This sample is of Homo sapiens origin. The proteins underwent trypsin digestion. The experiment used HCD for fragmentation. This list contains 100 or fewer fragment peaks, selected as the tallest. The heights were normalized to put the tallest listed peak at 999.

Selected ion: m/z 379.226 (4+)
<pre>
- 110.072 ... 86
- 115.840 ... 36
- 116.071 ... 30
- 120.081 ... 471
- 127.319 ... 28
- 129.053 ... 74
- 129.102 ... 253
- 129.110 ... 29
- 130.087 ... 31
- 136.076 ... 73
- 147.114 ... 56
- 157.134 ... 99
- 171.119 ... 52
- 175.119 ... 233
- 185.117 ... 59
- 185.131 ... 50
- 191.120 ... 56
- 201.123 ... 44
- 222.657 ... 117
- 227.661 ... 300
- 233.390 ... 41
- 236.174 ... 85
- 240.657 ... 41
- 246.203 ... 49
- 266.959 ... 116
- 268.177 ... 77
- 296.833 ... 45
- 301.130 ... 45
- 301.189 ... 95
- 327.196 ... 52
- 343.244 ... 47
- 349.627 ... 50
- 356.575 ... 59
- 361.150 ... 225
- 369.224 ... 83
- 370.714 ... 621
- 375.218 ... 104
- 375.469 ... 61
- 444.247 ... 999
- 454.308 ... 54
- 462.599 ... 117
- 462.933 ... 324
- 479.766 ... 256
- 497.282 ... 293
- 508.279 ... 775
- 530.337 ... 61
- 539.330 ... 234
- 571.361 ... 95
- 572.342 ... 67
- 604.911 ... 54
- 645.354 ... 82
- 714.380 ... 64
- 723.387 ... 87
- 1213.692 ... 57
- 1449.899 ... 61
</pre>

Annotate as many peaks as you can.
y1 +R at 175.119; y4 +PPQ at 497.282; y5 2+ +R at 327.196; y6 2+ +S at 370.714; y7 2+ +F at 444.247; y8 2+ +A at 479.766; y9 2+ +G at 508.279; y12 3+ +RTL at 462.599; y6-NH3 at 723.387; b2-NH3 at 268.177; b3-NH3 at 369.224; b3-NH3 2+ at 185.117; b5-NH3 at 539.330; imm F at 120.081

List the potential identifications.
KRTLGAFSRPPQR 0.99

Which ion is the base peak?
That peak, m/z 444.247, is y7 2+: the last 7 residues (FSRPPQR), charge 2+.